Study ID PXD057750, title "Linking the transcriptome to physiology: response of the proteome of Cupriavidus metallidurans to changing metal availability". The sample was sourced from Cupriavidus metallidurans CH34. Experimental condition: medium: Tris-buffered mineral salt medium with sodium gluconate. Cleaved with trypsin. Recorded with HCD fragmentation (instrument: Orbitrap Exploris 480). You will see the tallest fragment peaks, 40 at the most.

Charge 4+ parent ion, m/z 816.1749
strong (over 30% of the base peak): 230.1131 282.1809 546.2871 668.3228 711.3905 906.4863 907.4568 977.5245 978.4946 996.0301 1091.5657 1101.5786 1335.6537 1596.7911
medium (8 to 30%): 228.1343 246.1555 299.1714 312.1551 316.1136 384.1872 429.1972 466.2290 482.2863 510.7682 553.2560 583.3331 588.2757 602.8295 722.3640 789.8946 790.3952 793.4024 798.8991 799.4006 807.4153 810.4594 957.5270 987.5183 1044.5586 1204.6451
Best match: TQTAWSPDVATLPLALGGFSFGSFVQTHVAR (90%)
PTMs: none; Formula: C150H225N39O43; Theoretical neutral mass: 3260.6618 Da; Precursor error: +2.6 ppm; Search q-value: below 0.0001; Observed mass: 3260.670 Da; Residues whose order the peaks leave open: T1-Q2, T3-W5, S6-L12, P13-L16, G17-F21, H28-V29, A30-R31
Fragment annotation:
ion	m/z
int PLA	282.18
y(10)	1101.58
b(2)	230.11
y(6)	711.39
y(15)	1596.79
y(19)++	996.03
y(7)	810.46
y(2)	246.16
y(15)-H2O++ 13C	790.40
y(9)	1044.56
y(5)	583.33
y(15)-H2O++	789.89
y(15)++ 13C	799.40
y(8)	957.53
int VQ	228.13
int ALGG	299.17
y(19)-NH3++	987.52
y(4)	482.29
b(5)	588.28
int PDV	312.16
b(4)-H2O	384.19
y(15)++	798.90